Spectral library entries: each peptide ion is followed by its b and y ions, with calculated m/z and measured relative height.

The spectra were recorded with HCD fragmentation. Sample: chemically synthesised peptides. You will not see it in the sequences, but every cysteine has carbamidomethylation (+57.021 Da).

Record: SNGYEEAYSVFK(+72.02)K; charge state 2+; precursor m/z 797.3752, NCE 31
• 259.104 (100) "b3"
• 494.297 (80) "y3"
• 680.398 (74) "y5"
• 202.082 (69) "b2"
• 1172.583 (66) "y9"
• 347.229 (60) "y2"
• 914.498 (59) "y7"
• 843.461 (50) "y6"
• 147.113 (45) "y1"
• 1043.541 (45) "y8"
• 593.366 (34) "y4"
• 422.167 (19) "b4"
• 1392.668 (12) "y11"
• 1335.647 (7) "y10"
• 914.353 (6) "b8"
• 751.289 (5) "b7"
• 551.210 (4) "b5"
• 422.234 (4) "y6^2"
• 1001.385 (2) "b9"
• 680.252 (1) "b6"
• 586.795 (1) "y9^2"
• 753.859 (1) "y12^2"

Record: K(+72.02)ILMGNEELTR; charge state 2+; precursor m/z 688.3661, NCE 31
• 1062.525 (100) "y9"
• 314.207 (53) "b2"
• 818.400 (51) "y7"
• 949.441 (51) "y8"
• 427.292 (27) "b3"
• 175.119 (27) "y1"
• 1175.609 (10) "y10"
• 518.293 (8) "y4"
• 761.379 (7) "y6"
• 389.251 (7) "y3"
• 647.336 (4) "y5"
• 276.167 (3) "y2"
• 475.224 (2) "y8^2"
• 858.439 (1) "b7"
• 558.332 (1) "b4"
• 588.308 (1) "y10^2"
• 615.353 (1) "b5"
• 987.482 (1) "b8"

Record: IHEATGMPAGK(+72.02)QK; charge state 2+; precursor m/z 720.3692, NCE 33
• 251.150 (100) "b2"
• 700.399 (88) "y6"
• 1189.588 (78) "y11"
• 1060.546 (53) "y10"
• 380.193 (52) "b3"
• 663.827 (45) "y12^2"
• 888.461 (33) "y8"
• 989.508 (32) "y9"
• 532.309 (19) "y4"
• 740.340 (16) "b7"
• 451.230 (11) "b4"
• 831.439 (10) "y7"
• 275.171 (8) "y2"
• 475.287 (8) "y3"
• 609.299 (8) "b6"
• 552.278 (5) "b5"
• 147.113 (4) "y1"
• 1165.567 (3) "b11"
• 603.346 (3) "y5"
• 965.451 (2) "b10"
• 908.429 (2) "b9"
• 1293.626 (2) "b12"

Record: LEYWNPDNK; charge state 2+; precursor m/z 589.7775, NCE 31
• 243.134 (100) "b2"
• 473.235 (96) "y4"
• 936.421 (59) "y7"
• 587.278 (49) "y5"
• 261.156 (44) "y2"
• 773.358 (31) "y6"
• 147.113 (22) "y1"
• 376.183 (12) "y3"
• 1065.464 (12) "y8"
• 406.197 (11) "b3"
• 706.320 (3) "b5"
• 468.714 (3) "y7^2"
• 592.277 (2) "b4"
• 918.399 (1) "b7"

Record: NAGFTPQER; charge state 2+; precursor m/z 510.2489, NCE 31
• 834.410 (100) "y7"
• 186.087 (82) "b2"
• 529.273 (72) "y4"
• 630.321 (52) "y5"
• 777.389 (27) "y6"
• 243.109 (27) "b3"
• 175.119 (13) "y1"
• 265.140 (9) "y4^2"
• 905.448 (4) "y8"
• 315.664 (4) "y5^2"
• 390.177 (3) "b4"
• 491.225 (2) "b5"
• 304.162 (2) "y2"
• 432.220 (2) "y3"
• 389.198 (1) "y6^2"
• 453.227 (1) "y8^2"
• 588.278 (1) "b6"

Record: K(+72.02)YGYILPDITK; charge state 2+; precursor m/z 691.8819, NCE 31
• 573.324 (100) "y5"
• 1019.577 (69) "y9"
• 686.408 (38) "y6"
• 421.208 (36) "b3"
• 364.187 (35) "b2"
• 248.160 (28) "y2"
• 147.113 (27) "y1"
• 799.492 (22) "y7"
• 1182.641 (12) "y10"
• 962.556 (12) "y8"
• 810.440 (9) "b6"
• 361.245 (9) "y3"
• 584.271 (6) "b4"
• 697.356 (6) "b5"
• 476.271 (4) "y4"
• 511.763 (4) "b8^2"
• 568.305 (3) "b9^2"
• 1022.519 (2) "b8"
• 349.181 (1) "b5^2"
• 1135.603 (1) "b9"

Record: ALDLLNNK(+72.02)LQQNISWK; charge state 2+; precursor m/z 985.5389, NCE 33
• 300.155 (100) "b3"
• 420.224 (52) "y3"
• 1016.552 (34) "y8"
• 1444.754 (33) "y11"
• 413.239 (29) "b4"
• 903.468 (25) "y7"
• 333.192 (24) "y2"
• 185.128 (22) "b2"
• 775.410 (21) "y6"
• 147.113 (20) "y1"
• 1330.711 (19) "y10"
• 1216.668 (17) "y9"
• 647.351 (17) "y5"
• 533.308 (10) "y4"
• 1557.838 (9) "y12"
• 954.525 (8) "b8"
• 526.324 (4) "b5"
• 754.409 (3) "b7"

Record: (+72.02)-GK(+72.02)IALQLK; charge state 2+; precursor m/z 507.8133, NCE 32
• 330.166 (100) "b2"
• 572.377 (82) "y5"
• 685.461 (76) "y6"
• 501.340 (24) "y4"
• 260.197 (21) "y2"
• 147.113 (19) "y1"
• 443.250 (17) "b3"
• 388.255 (14) "y3"
• 514.287 (11) "b4"
• 130.050 (7) "b1"
• 314.189 (6) "b5^2"
• 443.292 (4) "y7^2"
• 885.577 (3) "y7"
• 627.371 (2) "b5"
• 343.234 (2) "y6^2"
• 868.514 (1) "b7"

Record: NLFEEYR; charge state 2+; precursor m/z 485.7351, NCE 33
• 743.336 (100) "y5"
• 596.267 (36) "y4"
• 338.182 (30) "y2"
• 175.119 (22) "y1"
• 467.225 (16) "y3"
• 228.134 (13) "b2"
• 375.203 (5) "b3"
• 856.420 (4) "y6"

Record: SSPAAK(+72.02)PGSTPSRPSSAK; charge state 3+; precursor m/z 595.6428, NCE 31
• 586.307 (100) "y12^2"
• 1171.607 (25) "y12"
• 686.365 (21) "y13^2"
• 829.453 (16) "y8"
• 721.884 (15) "y14^2"
• 175.071 (14) "b2"
• 757.402 (13) "y15^2"
• 805.928 (13) "y16^2"
• 147.113 (11) "y1"
• 343.161 (5) "b4"
• 732.400 (4) "y7"
• 415.230 (4) "y8^2"
• 1074.554 (3) "y11"
• 509.270 (3) "y10^2"
• 1017.532 (3) "y10"
• 272.124 (3) "b3"
• 930.500 (3) "y9"
• 537.781 (2) "y11^2"
• 414.198 (2) "b5"
• 489.267 (2) "y5"
• 218.150 (2) "y2"
• 465.754 (1) "y9^2"
• 614.314 (1) "b6"
• 697.357 (1) "b14^2"
• 849.444 (1) "y17^2"
• 305.182 (1) "y3"
• 645.368 (1) "y6"
• 648.831 (1) "b13^2"
• 392.214 (1) "y4"
• 366.704 (1) "y7^2"
• 1296.654 (1) "b13"
• 956.468 (1) "b10"
• 1371.723 (1) "y13"

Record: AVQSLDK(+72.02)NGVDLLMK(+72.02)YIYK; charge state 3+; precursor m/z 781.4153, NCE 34
• 917.480 (100) "y6"
• 310.176 (61) "y2"
• 786.440 (53) "y5"
• 586.324 (48) "y4"
• 1030.564 (46) "y7"
• 1258.675 (43) "y9"
• 423.260 (28) "y3"
• 171.113 (28) "b2"
• 147.113 (27) "y1"
• 299.171 (24) "b3"
• 985.495 (18) "b9"
• 1199.590 (17) "b11"
• 1143.648 (13) "y8"
• 386.203 (13) "b4"
• 928.473 (9) "b8"
• 614.314 (9) "b6"
• 814.430 (9) "b7"
• 499.287 (6) "b5"
• 1414.765 (6) "y11"
• 459.244 (6) "y6^2"
• 600.299 (5) "b11^2"
• 1084.563 (5) "b10"
• 1312.674 (4) "b12"
• 1357.744 (3) "y10"
• 1528.808 (3) "y12"
• 1425.758 (3) "b13"
• 515.786 (3) "y7^2"
• 1556.799 (2) "b14"
• 493.251 (2) "b9^2"
• 1086.567 (2) "y17^2"